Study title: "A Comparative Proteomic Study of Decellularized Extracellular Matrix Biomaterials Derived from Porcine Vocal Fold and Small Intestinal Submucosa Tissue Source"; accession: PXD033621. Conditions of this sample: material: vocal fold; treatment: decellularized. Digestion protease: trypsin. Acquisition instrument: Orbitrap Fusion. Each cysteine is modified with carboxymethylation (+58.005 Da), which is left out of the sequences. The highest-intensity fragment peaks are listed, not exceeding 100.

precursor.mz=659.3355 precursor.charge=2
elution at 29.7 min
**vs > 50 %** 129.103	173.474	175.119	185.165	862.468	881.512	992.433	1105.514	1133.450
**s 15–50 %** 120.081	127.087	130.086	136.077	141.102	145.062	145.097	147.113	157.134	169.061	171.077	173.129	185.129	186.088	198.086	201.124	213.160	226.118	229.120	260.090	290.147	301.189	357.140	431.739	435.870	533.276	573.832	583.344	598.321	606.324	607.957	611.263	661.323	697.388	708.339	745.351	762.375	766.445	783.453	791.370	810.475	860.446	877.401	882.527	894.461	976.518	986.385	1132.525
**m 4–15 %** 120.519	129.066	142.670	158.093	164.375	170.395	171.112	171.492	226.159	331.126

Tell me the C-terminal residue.
R, arginine.

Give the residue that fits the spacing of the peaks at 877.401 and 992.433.
They sit 115.032 apart, and that matches aspartate (D) (residue mass 115.027).

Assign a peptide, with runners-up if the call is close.
* VLLDDTQSEAAR, very high, 99%

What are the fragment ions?
175.119: y1
661.323: y6
762.375: y7
877.401: y8
992.433: y9
1105.514: y10
213.160: b2
158.093: y1-NH3
745.351: y7-NH3
185.165: a2

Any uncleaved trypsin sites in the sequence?
Zero.

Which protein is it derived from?
Golgin subfamily B member 1 isoform X6 (A0A480R0Y1), residues 2025 to 2036; the same sequence is also encoded elsewhere (other genes: 18).

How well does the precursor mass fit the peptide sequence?
Referenced to the computed m/z of 659.3359, the error is -0.6 ppm.

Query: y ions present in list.
y1, y6, y7, y8, y9 and y10.